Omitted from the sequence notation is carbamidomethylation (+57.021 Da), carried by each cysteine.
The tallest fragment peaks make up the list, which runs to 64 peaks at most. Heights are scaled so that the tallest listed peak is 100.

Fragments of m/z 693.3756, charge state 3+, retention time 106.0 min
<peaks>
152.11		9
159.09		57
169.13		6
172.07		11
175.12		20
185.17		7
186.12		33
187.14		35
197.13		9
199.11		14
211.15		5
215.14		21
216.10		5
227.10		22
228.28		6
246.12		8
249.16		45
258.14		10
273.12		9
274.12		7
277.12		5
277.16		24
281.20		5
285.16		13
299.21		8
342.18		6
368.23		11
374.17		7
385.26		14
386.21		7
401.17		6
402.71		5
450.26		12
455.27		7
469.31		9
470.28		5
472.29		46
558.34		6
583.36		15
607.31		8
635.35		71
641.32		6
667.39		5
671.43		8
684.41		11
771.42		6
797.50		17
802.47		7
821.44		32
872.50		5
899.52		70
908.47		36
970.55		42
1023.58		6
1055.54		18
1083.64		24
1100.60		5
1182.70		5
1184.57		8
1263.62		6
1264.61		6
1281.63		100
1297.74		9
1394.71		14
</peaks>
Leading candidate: LTNGLGKIPEFSWYSPLR (0.99)
Modified residues: none | Precursor mass error: +2.6 ppm | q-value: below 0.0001 | Precursor neutral mass: 2077.105 Da | Order not shown by the fragments: L1-T2, N3-G4, L5-K7, P16-L17
Ion assignments: y1 (175.12) | y3 (385.26) | y4 (472.29) | y5 (635.35) | y6 (821.44) | y7 (908.47) | y8 (1055.54) | y9 (1184.57) | y10 (1281.63) | y10(2+) (641.32) | y11 (1394.71) | b2 (215.14) | b4 (386.21) | b7 (684.41) | b8 (797.50) | b10 (1023.58) | y3-17 (368.23) | y4-17 (455.27) | y6-17(2+) (402.71) | y10-18 (1263.62) | y10-17 (1264.61) | b2-18 (197.13) | b7-17 (667.39) | a2 (187.14) | int NG (172.07) | int GK (186.12) | int PE-28 (199.11) | int IP (211.15) | int TN (216.10) | int PE (227.10) | int SW-28 (246.12) | int TNG (273.12) | int SW (274.12) | int EF (277.12) | int NGL (285.16) | int LGK (299.21) | int NGLG (342.18) | int PEF (374.17) | W immonium (159.09)
Probably co-isolated: YLLSSGYDVIAPMLTRPGK, 3+, precursor 694.37. Ions: b2 (277.16) | y5 (558.34) | y6 (671.43) | y7 (802.47) | y8 (899.52) | y9 (970.55) | y10 (1083.64) | y12 (1297.74)

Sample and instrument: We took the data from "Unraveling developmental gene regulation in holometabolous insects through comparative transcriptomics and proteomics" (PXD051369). The specimen is from Bombyx mori. The sample: material: whole animal; time: pupa, day 3 post-pupation; stage: pupa. Protease used: trypsin. Precursors were fragmented using HCD; instrument: Orbitrap Exploris 480.